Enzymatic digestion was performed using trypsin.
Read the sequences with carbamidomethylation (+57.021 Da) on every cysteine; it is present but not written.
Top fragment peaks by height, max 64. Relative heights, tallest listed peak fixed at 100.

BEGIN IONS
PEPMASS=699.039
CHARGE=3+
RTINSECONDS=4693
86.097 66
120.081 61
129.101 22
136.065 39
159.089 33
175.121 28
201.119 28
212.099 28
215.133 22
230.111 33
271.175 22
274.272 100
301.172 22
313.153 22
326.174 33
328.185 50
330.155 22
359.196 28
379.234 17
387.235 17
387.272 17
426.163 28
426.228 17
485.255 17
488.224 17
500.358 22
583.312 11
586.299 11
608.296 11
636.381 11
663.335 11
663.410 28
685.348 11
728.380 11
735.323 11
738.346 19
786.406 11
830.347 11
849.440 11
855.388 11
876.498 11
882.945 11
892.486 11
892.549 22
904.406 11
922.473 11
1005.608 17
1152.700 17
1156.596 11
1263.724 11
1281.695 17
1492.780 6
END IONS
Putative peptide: ADAGGITDIEFITQYLVLR (prob. 0.99)
Elemental formula: C95H151N23O30 | Explained intensity: 34% | Bond coverage: 10 of 18 | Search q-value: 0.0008 | Observed mass: 2094.095 Da | Stretches of unproven order: A1-I6, D8-I9, T13-Q14, V17-L18
Assigned peaks: 86.097 L/I immonium, 120.081 F immonium, 175.121 y1, 230.111 a3, 271.175 y2-NH3, 387.272 y3, 485.255 b6, 500.358 y4, 586.299 b7, 663.410 y5, 892.549 y7, 1005.608 y8, 1152.700 y9, 1263.724 y10-H2O, 1281.695 y10, 1492.780 y12-NH3